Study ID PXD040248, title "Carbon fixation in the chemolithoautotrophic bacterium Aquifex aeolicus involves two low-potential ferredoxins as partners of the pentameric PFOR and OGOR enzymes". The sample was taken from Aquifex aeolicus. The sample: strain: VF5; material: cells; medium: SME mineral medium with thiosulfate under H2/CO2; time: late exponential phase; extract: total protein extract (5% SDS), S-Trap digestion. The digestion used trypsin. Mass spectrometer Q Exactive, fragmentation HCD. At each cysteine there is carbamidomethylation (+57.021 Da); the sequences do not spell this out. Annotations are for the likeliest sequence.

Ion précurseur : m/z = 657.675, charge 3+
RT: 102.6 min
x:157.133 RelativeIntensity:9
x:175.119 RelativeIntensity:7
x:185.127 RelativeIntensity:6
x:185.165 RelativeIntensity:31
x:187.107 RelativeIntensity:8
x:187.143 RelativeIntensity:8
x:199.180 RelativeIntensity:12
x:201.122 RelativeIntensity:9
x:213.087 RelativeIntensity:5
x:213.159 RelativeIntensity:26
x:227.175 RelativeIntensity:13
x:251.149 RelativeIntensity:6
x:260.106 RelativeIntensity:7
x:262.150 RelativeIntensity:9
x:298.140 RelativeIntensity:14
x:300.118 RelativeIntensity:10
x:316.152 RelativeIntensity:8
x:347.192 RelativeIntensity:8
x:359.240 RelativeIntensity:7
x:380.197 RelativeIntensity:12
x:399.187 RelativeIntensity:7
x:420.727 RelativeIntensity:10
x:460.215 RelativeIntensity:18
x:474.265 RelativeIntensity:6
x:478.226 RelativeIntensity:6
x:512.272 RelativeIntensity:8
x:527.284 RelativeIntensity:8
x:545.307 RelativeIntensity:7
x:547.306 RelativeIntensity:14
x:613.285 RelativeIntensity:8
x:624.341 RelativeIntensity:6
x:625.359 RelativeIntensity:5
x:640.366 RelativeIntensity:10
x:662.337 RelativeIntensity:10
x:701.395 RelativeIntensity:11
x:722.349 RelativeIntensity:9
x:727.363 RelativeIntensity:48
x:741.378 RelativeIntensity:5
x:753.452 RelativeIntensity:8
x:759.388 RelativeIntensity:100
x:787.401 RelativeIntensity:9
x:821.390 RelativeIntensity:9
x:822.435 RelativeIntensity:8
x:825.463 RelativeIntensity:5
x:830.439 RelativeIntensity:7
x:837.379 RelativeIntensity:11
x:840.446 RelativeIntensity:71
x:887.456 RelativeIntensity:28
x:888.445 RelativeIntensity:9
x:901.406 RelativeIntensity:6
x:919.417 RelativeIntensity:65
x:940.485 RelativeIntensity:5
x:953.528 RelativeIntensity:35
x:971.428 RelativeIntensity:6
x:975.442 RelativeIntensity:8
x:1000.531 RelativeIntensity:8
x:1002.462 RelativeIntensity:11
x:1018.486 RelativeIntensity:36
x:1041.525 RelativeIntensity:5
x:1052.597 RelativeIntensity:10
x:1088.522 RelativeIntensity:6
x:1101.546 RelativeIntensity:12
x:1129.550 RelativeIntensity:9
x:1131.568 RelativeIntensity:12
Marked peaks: {"LA-CO internal": 157.133, "LA internal": 185.127, "VI-CO internal": 185.165, "SV internal": 187.107, "IL-CO internal": 199.180, "SL internal": 201.122, "PD internal": 213.087, "VI internal": 213.159, "IL internal": 227.175, "VC internal": 260.106, "DSL-H2O internal": 298.140, "PDS internal": 300.118, "DSL internal": 316.152, "y3": 347.192, "y7^2": 380.197, "PDSV internal": 399.187, "b8^2": 420.727, "y8^2": 460.215, "PDSVI internal": 512.272, "y5": 547.306, "PDSLAE internal": 613.285, "PDSVIL internal": 625.359, "y6": 662.337, "b7": 727.363, "y7-H2O": 741.378, "y7": 759.388, "b8-H2O": 822.435, "b8": 840.446, "y8-H2O": 901.406, "y8": 919.417, "b9": 953.528, "y9": 1018.486, "b10": 1052.597, "y10": 1131.568}
Call: AEKPDSVILVCPDSLAEK (highly likely, 90%)
Monoisotopic mass: 1970.0030 Da; Explained intensity: 72%; Bonds covered: 8 of 17; Protein match: Uncharacterized protein (aq_378, O66700); Organism: Aquifex aeolicus